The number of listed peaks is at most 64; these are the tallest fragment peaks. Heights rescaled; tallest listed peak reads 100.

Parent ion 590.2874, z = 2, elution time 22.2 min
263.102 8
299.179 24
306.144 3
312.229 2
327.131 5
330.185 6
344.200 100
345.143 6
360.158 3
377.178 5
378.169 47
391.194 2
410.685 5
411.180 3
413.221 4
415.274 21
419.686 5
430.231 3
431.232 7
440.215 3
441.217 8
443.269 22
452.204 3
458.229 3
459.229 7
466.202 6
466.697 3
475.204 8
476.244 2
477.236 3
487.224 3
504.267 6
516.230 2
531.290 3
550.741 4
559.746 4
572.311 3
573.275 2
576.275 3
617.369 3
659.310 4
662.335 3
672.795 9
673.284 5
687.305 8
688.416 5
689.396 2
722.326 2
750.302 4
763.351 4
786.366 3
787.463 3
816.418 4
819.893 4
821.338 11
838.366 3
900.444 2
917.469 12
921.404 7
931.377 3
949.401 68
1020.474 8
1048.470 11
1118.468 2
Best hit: DFTDRDAQVL, probability 0.99
Modifications: none
Theoretical neutral mass: 1178.5568 Da
Bond coverage: 6 of 9
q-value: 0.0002
From protein: Alkyl hydroperoxide reductase C (ahpC, Q1DC07)
Order not fixed by the main ion series: D1-F2, D4-D6
Ions assigned: 949.401 b8, 917.469 y8, 821.338 b7, 1048.470 b9, 475.204 b8 2+, 263.102 b2, 1020.474 a9, 921.404 a8, 466.202 b8-H2O 2+, 750.302 b6, 816.418 y7, 411.180 b7 2+, 466.697 b8-NH3 2+, 931.377 b8-H2O, 516.230 b9-NH3 2+, 900.444 y8-NH3

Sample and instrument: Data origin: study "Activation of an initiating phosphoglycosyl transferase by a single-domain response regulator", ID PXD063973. The sample is from Myxococcus xanthus DK 1622. Experimental condition: strain: DK1622 background; material: cells. Cleaved with trypsin. Mass spectrometer: Orbitrap Exploris 480. Fragmentation method: HCD.